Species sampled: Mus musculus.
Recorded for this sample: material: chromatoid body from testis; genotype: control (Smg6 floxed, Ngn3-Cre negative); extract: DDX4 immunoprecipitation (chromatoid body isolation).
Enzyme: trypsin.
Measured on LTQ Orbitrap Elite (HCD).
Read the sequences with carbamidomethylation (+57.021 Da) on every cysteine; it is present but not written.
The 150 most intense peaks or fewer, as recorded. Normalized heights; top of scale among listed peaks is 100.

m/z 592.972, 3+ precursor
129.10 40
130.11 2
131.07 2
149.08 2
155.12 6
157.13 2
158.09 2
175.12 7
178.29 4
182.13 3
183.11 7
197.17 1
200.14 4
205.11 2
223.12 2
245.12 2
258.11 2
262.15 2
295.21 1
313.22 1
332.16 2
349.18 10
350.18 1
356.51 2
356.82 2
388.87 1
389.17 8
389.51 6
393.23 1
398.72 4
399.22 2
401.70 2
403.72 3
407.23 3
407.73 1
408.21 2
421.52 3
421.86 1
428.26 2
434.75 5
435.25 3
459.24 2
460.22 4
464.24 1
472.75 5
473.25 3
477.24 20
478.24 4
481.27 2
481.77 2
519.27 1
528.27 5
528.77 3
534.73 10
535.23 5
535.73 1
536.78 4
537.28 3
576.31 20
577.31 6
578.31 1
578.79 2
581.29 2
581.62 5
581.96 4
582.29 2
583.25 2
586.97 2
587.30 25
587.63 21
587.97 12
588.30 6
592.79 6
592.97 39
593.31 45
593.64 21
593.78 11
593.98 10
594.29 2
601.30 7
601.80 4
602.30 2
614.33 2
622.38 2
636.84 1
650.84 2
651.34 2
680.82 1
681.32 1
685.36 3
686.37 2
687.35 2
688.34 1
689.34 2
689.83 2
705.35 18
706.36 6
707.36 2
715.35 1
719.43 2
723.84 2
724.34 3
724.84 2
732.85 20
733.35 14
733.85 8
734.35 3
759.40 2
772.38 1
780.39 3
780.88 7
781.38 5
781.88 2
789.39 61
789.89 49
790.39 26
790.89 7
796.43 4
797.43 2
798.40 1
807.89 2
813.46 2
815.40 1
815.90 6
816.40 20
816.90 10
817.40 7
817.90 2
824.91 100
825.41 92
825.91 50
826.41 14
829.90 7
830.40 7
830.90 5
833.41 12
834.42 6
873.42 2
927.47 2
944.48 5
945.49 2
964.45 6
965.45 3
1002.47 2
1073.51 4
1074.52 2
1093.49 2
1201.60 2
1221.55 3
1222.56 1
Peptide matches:
  KALSRQEMQEVQSSR (99%)
PTMs: none
Formula: C71H125N25O26S
Calculated mass: 1775.8948 Da
Cleavages seen: 14 of 14
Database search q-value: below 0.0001
Protein's organism: Mus musculus
Observed mass: 1775.894 Da
Assigned peaks: y1-NH3 (158.09); y1 (175.12); b2-H2O (182.13); b2-NH3 (183.11); b2 (200.14); y2-NH3 (245.12); internal QE (258.11); y2 (262.15); b3-H2O (295.21); b3 (313.22); y3-NH3 (332.16); y3 (349.18); y3 13C (350.18); b7-NH3++ (398.72); b7++ (407.23); b7++ 13C (407.73); y7-H2O++ (408.21); internal ALSR (428.26); y4-H2O (459.24); y4-NH3 (460.22); b8-NH3++ (464.24); b8++ (472.75); b8++ 13C (473.25); y4 (477.24); y4 13C (478.24); b9-NH3++ (528.27); b9-NH3++ 13C (528.77); b9++ (536.78); b9++ 13C (537.28); y5 (576.31); y5 13C (577.31); y5 13C2 (578.31); parent-H2O+++ (586.97); parent-NH3+++ (587.30); parent-NH3+++ 13C (587.63); parent-NH3+++ 13C2 (587.97); parent-NH3+++ 13C3 (588.30); parent+++ (592.97); parent+++ 13C (593.31); parent+++ 13C2 (593.64); parent+++ 13C3 (593.98); b10++ (601.30); b10++ 13C (601.80); b10++ 13C2 (602.30); b11++ (650.84); b11++ 13C (651.34); y11-NH3++ (680.82); y11-NH3++ 13C (681.32); y11++ (689.34); y6 (705.35); y6 13C (706.36); y6 13C2 (707.36); y12-H2O++ (723.84); y12-NH3++ (724.34); y12-NH3++ 13C (724.84); y12++ (732.85); y12++ 13C (733.35); y12++ 13C2 (733.85); y12++ 13C3 (734.35); y13-H2O++ (780.39); y13-NH3++ (780.88); y13-NH3++ 13C (781.38); y13-NH3++ 13C2 (781.88); y13++ (789.39); y13++ 13C (789.89); y13++ 13C2 (790.39); y13++ 13C3 (790.89); b7-NH3 (796.43); b7-NH3 13C (797.43); b7 (813.46); y7-H2O (815.40); y14-H2O++ (815.90); y14++ (824.91); y14++ 13C (825.41); y14++ 13C2 (825.91); y14++ 13C3 (826.41); y7 (833.41); y7 13C (834.42); b8-NH3 (927.47); y8 (964.45); y8 13C (965.45); y9 (1093.49); b10 (1201.60); y10 (1221.55); y10 13C (1222.56)